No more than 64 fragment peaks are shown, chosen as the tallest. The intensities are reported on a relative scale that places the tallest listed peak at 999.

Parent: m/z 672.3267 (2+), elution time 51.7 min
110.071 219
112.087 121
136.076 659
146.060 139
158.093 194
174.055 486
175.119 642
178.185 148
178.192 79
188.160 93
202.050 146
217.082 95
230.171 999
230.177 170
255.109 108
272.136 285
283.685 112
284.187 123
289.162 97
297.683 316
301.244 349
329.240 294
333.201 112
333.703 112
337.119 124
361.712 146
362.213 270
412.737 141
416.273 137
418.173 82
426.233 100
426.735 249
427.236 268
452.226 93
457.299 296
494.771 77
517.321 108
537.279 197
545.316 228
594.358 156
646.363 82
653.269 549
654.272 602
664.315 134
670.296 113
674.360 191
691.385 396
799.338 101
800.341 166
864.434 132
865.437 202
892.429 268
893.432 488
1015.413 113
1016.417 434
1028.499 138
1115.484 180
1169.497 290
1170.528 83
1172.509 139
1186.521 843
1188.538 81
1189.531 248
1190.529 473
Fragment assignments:
m/z 230.171: intact tag
m/z 136.076: imm Y
m/z 175.119: y1
m/z 653.269: y4-NH3
m/z 301.244: a1
m/z 329.240: b1
m/z 272.136: y2-NH3
m/z 892.429: b5
m/z 545.316: b3
m/z 158.093: y1-NH3
m/z 674.360: b4
m/z 416.273: b2
m/z 864.434: a5
m/z 112.087: imm R-NH3
m/z 1015.413: y7
m/z 670.296: y4
m/z 517.321: a3
m/z 799.338: y5
m/z 289.162: y2
m/z 452.226: y3
m/z 646.363: a4
Proposed peptides: {"[TMT6plex]-VSEEW[Dioxidation]YNR": "probable, 90%"}
PTMs: a TMT 6/10/11-plex tag on the N-terminus and dioxidation on W5 | Elemental formula: C56[13C]4H87N14[15N]O20 | Calculated monoisotopic mass: 1342.6356 Da | Cleavages seen: 7 of 7 | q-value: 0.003 | Species: Homo sapiens | Observed mass: 1342.639 Da | Residues whose order the peaks leave open: none

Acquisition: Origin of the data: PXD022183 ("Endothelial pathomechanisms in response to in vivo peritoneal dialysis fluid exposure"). Derived from Homo sapiens. Micro-dissected arteriolar rings lysed in urea/thiourea/CHAPS buffer, FASP tryptic digestion, TMT 10-plex labelling, pooled, high-pH reverse-phase offline fractionation, low-pH nano-LC-MS/MS with data-dependent top-15 HCD on Orbitrap. The proteins were cleaved with trypsin. MS/MS on Q Exactive, fragmentation by HCD.